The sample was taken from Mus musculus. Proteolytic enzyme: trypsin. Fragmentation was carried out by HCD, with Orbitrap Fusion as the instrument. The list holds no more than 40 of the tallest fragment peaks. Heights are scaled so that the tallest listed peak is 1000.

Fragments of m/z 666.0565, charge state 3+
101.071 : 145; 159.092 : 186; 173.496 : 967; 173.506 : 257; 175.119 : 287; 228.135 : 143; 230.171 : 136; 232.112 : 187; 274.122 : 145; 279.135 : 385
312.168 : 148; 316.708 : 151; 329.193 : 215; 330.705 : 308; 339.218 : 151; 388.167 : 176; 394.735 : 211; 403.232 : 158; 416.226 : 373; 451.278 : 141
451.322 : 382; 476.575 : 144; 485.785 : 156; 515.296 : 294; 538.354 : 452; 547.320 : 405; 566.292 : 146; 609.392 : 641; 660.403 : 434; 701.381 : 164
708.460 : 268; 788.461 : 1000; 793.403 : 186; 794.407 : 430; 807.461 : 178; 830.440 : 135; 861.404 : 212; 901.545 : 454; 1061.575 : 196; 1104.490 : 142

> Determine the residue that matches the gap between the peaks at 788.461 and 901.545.
gap=113.084; residue=leucine or isoleucine (L/I); residue mass=113.084

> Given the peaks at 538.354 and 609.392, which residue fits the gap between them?
The interval measures 71.038 and matches alanine (A), residue mass 71.037.

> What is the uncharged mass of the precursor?
1995.148 Da, obtained as 3 × (m/z − 1.00728).

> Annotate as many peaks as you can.
788.46,b4
609.39,y3
901.55,b5
538.35,y2
660.40,b3
547.32,b2
451.32,y1
708.46,y4
1061.58,b6
388.17,int. C(+57.02)VQ
101.07,Q immonium

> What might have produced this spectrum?
* (+304.21)-QNLQIC(+57.02)VQVASK(+304.21) (very high, 99%)

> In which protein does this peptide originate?
Clathrin heavy chain 1 (Cltc, Q68FD5), residues 677 to 688; number of other genes with the same peptide: 1.

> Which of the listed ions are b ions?
b2, b3, b4, b5 and b6.

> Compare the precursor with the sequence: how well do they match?
We calculate m/z 666.0550, so the error is +2.2 ppm.

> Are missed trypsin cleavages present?
Zero missed sites.